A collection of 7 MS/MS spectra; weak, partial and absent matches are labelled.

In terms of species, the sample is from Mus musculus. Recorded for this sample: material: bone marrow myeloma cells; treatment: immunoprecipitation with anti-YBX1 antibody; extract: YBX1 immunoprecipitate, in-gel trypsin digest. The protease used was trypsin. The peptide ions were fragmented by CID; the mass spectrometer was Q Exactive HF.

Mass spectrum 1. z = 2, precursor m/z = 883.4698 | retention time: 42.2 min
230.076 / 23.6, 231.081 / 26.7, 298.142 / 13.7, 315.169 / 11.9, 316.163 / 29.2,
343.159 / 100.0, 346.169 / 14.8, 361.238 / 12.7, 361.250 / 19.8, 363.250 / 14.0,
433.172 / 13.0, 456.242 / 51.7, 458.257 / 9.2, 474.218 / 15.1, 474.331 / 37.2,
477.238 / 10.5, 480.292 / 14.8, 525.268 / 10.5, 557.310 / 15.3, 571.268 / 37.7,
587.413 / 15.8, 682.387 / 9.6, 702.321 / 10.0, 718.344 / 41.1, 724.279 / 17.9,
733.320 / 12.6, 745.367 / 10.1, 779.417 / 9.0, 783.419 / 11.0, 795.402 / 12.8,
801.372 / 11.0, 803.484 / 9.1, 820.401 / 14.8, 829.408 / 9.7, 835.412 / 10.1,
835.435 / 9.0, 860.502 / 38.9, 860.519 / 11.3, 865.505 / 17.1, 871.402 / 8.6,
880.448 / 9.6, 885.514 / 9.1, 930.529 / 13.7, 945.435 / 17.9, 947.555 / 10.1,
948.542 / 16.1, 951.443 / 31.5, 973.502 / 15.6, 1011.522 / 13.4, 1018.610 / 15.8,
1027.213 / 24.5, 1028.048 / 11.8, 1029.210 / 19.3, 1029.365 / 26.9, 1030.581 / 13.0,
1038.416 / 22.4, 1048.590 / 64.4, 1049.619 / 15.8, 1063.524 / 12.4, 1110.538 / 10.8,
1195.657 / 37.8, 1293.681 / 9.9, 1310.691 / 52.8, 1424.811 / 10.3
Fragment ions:
230.08  b2+
315.17  a3+
343.16  b3+
361.25  y3+
456.24  b4+
474.33  y4+
477.24  internal IDFT
571.27  b5+
587.41  y5+
718.34  b6+
801.37  b7-H2O+
803.48  y7+
860.50  y8+
930.53  y9-NH3+
945.44  b9-H2O+
947.56  y9+
1030.58  y10-H2O+
1048.59  y10+
1195.66  y11+
1293.68  y12-NH3+
1310.69  y12+
Match: [+57.0215]-DGIIDFTSGSELLITK
How sure: 75%

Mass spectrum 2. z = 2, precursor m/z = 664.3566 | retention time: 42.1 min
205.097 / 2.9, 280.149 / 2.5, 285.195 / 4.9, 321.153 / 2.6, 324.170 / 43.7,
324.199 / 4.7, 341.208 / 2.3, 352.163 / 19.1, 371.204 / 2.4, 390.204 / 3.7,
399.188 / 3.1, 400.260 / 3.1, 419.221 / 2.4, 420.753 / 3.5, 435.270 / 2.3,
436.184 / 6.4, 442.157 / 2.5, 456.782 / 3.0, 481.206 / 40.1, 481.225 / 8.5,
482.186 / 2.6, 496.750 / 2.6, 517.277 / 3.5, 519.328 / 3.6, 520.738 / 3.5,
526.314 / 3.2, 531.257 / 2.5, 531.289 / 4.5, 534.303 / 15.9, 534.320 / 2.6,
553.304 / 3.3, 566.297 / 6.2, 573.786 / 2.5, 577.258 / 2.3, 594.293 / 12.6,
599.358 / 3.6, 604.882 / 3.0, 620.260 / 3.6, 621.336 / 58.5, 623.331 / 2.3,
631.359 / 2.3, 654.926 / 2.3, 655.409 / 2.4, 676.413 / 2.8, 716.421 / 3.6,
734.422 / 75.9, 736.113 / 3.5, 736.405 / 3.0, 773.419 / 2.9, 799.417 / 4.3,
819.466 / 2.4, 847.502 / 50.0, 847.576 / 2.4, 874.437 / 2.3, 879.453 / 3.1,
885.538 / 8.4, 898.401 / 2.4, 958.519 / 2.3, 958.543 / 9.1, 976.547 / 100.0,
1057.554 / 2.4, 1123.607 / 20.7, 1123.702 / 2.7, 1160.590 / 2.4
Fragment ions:
205.10  b1+
321.15  y2-NH3+
324.17  a2+
352.16  b2+
390.20  internal FEI
481.21  b3+
517.28  y4-NH3+
534.30  y4+
553.30  y9-H2O++
566.30  a4+
594.29  b4+
621.34  y5+
734.42  y6+
847.50  y7+
958.54  y8-H2O+
976.55  y8+
1123.61  y9+
Match: [+57.0215]-FFEILSPVYR
How sure: 90%
Chemical formula: C65H94N14O16
Intensity explained: 75%
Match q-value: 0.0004
Source protein: Focal adhesion kinase 1 (Ptk2, P34152)
Protein positions: 243-252
Order taken from the database: P7-R10

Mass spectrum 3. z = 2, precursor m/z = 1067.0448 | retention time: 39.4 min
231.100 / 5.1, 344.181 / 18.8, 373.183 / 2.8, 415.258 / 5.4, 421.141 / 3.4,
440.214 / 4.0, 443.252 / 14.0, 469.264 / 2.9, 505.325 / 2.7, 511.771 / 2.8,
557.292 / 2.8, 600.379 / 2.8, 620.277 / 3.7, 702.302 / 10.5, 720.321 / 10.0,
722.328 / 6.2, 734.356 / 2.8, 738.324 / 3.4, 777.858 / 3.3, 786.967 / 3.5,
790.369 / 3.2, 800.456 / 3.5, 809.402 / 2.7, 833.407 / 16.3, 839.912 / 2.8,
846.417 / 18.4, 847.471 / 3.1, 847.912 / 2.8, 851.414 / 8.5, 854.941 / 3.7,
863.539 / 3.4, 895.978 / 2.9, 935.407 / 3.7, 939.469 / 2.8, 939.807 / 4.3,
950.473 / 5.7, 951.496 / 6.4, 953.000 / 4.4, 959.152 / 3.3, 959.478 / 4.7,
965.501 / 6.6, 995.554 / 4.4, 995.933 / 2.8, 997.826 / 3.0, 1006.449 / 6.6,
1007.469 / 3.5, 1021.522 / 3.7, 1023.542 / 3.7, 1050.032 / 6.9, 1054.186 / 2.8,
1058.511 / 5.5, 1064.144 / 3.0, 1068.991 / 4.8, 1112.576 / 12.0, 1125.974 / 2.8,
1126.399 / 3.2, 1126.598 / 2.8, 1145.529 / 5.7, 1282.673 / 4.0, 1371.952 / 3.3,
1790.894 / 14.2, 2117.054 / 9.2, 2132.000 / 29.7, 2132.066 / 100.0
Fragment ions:
720.32  b6-H2O+
738.32  b6+
833.41  b7-H2O+
847.47  y16-NH3++
851.41  b7+
950.47  b8+
965.50  y9+
1021.52  b9+
1058.51  prec-NH3++
1112.58  y10+
1282.67  y12+
Match: [+57.0215]-YSDLTTLVAFPSSSVYPTK
How sure: 40%

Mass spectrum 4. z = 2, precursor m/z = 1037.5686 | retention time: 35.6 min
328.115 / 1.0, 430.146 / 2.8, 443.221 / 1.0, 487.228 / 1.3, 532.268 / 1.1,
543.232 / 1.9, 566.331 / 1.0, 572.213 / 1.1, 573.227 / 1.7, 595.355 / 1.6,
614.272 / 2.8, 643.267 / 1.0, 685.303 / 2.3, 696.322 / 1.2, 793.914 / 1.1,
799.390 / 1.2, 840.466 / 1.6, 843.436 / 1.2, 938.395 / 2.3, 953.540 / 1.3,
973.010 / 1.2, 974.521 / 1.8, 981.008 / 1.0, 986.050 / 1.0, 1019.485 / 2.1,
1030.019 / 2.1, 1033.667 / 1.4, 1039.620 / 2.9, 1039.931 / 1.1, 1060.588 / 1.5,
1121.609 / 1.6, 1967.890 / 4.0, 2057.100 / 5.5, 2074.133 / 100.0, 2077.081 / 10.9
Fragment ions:
532.27  y4+
566.33  b6-H2O+
793.91  y14-H2O++
840.47  b9+
953.54  b10+
974.52  y8+
1121.61  y9+
2074.13  prec+
Match: SLGVLNGAQLFSLNKDELR
How sure: 60%

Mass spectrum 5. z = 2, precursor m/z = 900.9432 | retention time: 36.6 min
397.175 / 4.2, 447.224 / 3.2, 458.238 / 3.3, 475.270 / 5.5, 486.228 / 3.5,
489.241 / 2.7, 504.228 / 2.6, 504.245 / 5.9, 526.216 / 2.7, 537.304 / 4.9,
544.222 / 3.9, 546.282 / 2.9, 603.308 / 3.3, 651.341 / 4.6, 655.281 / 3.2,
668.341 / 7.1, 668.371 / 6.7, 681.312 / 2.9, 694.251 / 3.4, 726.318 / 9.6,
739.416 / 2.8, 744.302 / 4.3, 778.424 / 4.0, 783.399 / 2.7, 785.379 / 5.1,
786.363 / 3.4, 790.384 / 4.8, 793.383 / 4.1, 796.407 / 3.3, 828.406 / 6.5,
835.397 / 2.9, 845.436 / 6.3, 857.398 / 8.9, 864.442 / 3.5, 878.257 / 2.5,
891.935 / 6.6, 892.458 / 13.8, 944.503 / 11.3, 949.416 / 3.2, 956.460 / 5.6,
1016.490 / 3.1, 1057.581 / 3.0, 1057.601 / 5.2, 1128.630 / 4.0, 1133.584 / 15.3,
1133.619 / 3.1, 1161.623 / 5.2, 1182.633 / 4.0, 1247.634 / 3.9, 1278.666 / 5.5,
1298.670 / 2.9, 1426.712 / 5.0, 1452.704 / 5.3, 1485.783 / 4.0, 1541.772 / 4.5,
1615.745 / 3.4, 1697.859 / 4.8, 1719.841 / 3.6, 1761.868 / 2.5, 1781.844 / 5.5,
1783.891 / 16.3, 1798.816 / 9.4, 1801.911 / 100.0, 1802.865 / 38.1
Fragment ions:
397.18  b4-H2O+
486.23  y4-H2O+
504.25  y4+
526.22  b5-H2O+
544.22  b5+
603.31  y5+
744.30  b7+
828.41  y7-NH3+
845.44  y7+
857.40  b8+
891.94  prec-H2O++
944.50  y8+
956.46  b9+
1057.58  y9+
1128.63  y10+
1426.71  y13-NH3+
Match: EEVGEEAIVELVE[+57.0215]NGK
How sure: 35%

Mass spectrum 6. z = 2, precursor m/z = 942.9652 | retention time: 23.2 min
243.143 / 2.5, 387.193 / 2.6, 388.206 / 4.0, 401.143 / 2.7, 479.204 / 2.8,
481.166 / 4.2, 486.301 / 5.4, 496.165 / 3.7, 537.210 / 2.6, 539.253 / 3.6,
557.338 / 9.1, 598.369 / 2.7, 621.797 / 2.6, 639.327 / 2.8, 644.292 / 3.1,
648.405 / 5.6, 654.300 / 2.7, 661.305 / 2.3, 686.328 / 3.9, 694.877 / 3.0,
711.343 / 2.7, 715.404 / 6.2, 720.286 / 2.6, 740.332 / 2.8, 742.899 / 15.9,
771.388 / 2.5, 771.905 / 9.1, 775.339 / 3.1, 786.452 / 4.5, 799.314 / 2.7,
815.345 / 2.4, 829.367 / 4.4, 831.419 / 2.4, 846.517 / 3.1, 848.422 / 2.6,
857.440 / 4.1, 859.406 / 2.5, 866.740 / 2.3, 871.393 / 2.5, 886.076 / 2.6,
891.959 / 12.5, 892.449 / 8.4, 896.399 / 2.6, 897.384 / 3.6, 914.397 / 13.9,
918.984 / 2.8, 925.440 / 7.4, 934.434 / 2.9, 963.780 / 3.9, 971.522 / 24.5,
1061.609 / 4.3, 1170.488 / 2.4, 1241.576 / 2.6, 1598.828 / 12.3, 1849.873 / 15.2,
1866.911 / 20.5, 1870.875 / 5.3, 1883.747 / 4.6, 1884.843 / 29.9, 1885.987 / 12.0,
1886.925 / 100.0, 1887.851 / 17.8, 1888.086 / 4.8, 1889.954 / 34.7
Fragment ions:
401.14  b5+
481.17  b6-NH3+
486.30  y4+
537.21  b7-H2O+
557.34  y5+
715.40  y7+
742.90  y15++
786.45  y8+
815.35  b9+
848.42  y18-H2O++
857.44  y18++
896.40  b10-H2O+
897.38  b10-NH3+
914.40  b10+
934.43  prec-NH3++
971.52  y10+
1598.83  y17+
Match: NGN[+0.9840]GGPGPYVGQAGTATLPR
How sure: 55%
Also possible: N[+0.9840]GNGGPGPYVGQAGTATLPR (35%)
Too few site-determining ions to place the modification firmly.

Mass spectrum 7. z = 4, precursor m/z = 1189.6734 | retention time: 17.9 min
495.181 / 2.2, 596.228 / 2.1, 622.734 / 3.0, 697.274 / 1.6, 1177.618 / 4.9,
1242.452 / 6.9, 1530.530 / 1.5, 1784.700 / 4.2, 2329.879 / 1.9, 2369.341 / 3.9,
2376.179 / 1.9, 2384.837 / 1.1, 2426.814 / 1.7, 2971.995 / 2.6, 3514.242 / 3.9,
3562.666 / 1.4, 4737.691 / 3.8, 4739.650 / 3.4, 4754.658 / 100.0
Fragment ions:
495.18  y3+
596.23  y4+
697.27  y5+
1242.45  y9+
1530.53  y11+
1784.70  b14+
2329.88  b18+
4754.66  prec+
Match: TTC[+57.0215]WRPSC[+57.0215]VTSC[+57.0215]C[+57.0215]QPC[+57.0215]C[+57.0215]QPSC[+57.0215]C[+57.0215]GSSC[+57.0215]C[+57.0215]QPC[+57.0215]C[+57.0215]QTTC[+57.0215]C[+57.0215]R as its M+1 isotope
How sure: 55%